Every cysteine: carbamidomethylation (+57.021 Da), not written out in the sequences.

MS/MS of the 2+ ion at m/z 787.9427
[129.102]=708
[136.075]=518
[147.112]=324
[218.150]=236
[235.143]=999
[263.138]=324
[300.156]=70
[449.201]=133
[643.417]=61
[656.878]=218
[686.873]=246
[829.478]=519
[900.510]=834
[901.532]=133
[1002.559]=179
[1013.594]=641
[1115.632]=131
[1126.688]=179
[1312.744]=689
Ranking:
1) YVGELLAGETGPLKK (confidence 99%)
Formula: C72H119N17O22
Theoretical neutral mass: 1573.8716 Da
Matched intensity: 87%
Source protein: Fructose-1,6-bisphosphatase class 1 (fbp, Q88CY9)
Protein positions: 225-239
Organism: Pseudomonas putida
Measured neutral mass: 1573.871 Da
Residues whose order the peaks leave open: Y1-V2, G3-E4, G8-E9, T10-K14
Fragment ions: {"235.143": "a2", "900.510": "y9", "129.102": "y1-18", "1312.744": "y13", "1013.594": "y10", "829.478": "y8", "136.075": "immonium Y", "147.112": "y1", "263.138": "b2", "656.878": "y13^2", "1126.688": "y11", "449.201": "b4", "300.156": "internal GEL", "643.417": "y6"}

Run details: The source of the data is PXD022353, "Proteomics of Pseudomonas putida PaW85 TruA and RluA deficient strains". Organism of origin: Pseudomonas putida KT2440. The sample: strain: PaW85 (KT2440 isogenic); material: whole cells; genotype: truA deletion; medium: M9 glucose + casamino acids; time: mid-log phase. Digestion of the proteins employed trypsin. Spectra were acquired on LTQ Orbitrap XL.